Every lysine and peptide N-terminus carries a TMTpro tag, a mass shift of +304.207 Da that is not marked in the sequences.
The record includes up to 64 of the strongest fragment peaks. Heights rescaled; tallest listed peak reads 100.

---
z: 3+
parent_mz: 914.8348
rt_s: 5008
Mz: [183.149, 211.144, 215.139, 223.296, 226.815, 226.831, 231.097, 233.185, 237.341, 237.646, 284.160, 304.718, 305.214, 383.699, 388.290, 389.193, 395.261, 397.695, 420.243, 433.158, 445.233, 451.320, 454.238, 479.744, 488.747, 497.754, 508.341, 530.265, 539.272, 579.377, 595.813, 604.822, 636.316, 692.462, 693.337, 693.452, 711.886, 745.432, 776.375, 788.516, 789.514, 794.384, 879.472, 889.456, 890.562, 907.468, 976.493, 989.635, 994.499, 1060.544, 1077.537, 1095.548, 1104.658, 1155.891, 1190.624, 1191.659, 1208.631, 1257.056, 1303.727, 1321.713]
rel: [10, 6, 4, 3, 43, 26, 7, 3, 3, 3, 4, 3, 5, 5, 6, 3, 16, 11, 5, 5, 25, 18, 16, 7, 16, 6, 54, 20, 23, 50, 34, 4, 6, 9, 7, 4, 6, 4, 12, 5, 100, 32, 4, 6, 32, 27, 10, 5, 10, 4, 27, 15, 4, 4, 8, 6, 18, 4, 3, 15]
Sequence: DSEGTISTILTESDVTPIAGK - 99%
PTMs: only the fixed ones
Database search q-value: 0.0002
Protein match: Lipoprotein (Bd1400, Q6MN61)
Organism: Bdellovibrio bacteriovorus
Interpreted peaks:
183.149 PI-CO internal
211.144 PI internal
215.139 TI internal
231.097 TE internal
305.214 tag ion
395.261 y5++
420.243 b1
433.158 TESD internal
451.320 y1
508.341 y2
579.377 y3
636.316 b3
692.462 y4
693.337 b4
776.375 b5-H2O
789.514 y5
794.384 b5
879.472 a6
889.456 b6-H2O
890.562 y6
907.468 b6
976.493 b7-H2O
989.635 y7
994.499 b7
1077.537 b8-H2O
1095.548 b8
1104.658 y8
1190.624 b9-H2O
1208.631 b9
1321.713 b10

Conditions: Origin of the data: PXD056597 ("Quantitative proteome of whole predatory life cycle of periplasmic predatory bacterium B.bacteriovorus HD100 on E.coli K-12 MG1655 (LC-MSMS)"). The specimen is from Bdellovibrio bacteriovorus HD100. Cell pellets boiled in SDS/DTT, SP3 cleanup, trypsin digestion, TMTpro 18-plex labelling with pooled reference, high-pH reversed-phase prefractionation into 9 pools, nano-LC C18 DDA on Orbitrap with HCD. Sample details: strain: HD100 and K-12 MG1655; material: cell pellet; genotype: wild type; medium: Ca/HEPES buffer. Digestion of the proteins employed trypsin. Acquisition instrument: Orbitrap Fusion Lumos.